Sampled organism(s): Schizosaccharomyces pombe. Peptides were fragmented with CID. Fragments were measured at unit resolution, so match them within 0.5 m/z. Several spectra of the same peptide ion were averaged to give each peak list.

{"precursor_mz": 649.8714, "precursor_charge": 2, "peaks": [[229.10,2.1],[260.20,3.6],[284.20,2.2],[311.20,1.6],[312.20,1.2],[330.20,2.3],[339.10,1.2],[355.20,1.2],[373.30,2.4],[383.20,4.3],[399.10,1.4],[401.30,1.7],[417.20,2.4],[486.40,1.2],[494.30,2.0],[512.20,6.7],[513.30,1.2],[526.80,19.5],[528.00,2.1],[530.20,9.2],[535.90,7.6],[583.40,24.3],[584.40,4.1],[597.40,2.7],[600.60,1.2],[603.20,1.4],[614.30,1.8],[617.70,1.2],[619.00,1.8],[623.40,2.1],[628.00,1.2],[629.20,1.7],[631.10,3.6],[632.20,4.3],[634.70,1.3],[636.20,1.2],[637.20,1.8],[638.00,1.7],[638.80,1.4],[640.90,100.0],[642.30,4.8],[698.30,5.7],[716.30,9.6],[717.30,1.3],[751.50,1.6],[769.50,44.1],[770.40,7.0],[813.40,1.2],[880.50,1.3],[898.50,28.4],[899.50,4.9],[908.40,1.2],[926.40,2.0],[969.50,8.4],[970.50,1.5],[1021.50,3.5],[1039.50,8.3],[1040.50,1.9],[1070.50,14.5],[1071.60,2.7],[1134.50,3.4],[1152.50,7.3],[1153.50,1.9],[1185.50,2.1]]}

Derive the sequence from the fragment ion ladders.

Precursor record: m/z 649.8714 | charge 2+ | neutral mass 1297.728 Da.

For the y series, read from the C-terminus and start from water plus a proton (19.018):
y2 260.20: +241.18 = a gap, perhaps K/Q + L/I
y3 373.30: +113.10 = L/I
y5 583.40: +210.10 = a gap, perhaps L/I + P
y6 769.50: +186.10 = W
y7 898.50: +129.00 = E
y8 969.50: +71.00 = A
y9 1070.50: +101.00 = T
y10 1185.50: +115.00 = D
From the last y ion to the intact peptide (MH+): 113.24 = L/I

b ladder, read from the N-terminal end, beginning with a proton (1.007):
b2 229.10: +228.09 = a gap, perhaps D + L/I, or E + V, or M + P, or N + N
b3 330.20: +101.10 = T
b5 530.20: +200.00 = a gap, perhaps A + E, or C + P, or L/I + S, or T + V
b6 716.30: +186.10 = W
b8 926.40: +210.10 = a gap, perhaps L/I + P
b9 1039.50: +113.10 = L/I
b10 1152.50: +113.00 = L/I
Delta mass, final b ion to full peptide (MH+ minus water): 128.22 = K/Q

Result: LDTAEW[210.10]LL(K/Q), incomplete where a mass is shown. Each L may be isoleucine.

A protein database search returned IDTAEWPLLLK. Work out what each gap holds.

PL weighs 210.137, for the gap of 210.10.
The whole peptide comes to 1297.728 Da, against 1297.728 measured.

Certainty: almost certain
Peak annotations:
- 640.90: precursor-H2O++
- 769.50: y(6)
- 898.50: y(7)
- 583.40: y(5)
- 526.80: y(9)-H2O++
- 1070.50: y(9)
- 716.30: b(6)
- 530.20: b(5)
- 969.50: y(8)
- 1039.50: b(9)
- 535.90: y(9)++
- 1152.50: b(10)
- 770.40: y(6) iso1
- 512.20: b(5)-H2O
- 698.30: b(6)-H2O
- 899.50: y(7) iso1
- 383.20: b(4)-H2O
- 584.40: y(5) iso1
- 260.20: y(2)
- 1021.50: b(9)-H2O
- 1134.50: b(10)-H2O
- 1071.60: y(9) iso1
- 373.30: y(3)
- 330.20: b(3)
- 1185.50: y(10)
- 229.10: b(2)
- 926.40: b(8)
- 1040.50: b(9) iso1
- 1153.50: b(10) iso1
- 970.50: y(8) iso1
- 717.30: b(6) iso1
- 513.30: b(5)-H2O iso1